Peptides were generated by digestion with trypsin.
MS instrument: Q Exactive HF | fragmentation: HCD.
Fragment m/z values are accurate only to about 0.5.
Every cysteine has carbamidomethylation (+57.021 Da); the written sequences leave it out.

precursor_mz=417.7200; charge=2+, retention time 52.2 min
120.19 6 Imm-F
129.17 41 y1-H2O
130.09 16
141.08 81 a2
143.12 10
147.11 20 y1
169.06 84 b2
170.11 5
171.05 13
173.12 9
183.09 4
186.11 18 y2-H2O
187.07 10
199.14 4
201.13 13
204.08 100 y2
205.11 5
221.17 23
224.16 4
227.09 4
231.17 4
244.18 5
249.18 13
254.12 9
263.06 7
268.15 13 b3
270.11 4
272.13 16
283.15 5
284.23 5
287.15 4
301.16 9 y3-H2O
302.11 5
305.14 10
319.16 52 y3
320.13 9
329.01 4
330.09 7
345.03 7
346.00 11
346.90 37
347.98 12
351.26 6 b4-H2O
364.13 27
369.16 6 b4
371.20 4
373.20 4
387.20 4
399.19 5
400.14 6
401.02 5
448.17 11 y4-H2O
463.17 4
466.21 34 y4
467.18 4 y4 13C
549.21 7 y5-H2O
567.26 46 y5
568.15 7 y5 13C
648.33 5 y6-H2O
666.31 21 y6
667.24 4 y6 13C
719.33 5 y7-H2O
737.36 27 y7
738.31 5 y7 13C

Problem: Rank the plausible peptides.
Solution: PAVTFDGK - almost certain

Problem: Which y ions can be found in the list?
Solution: y1, y2, y3, y4, y5, y6 and y7.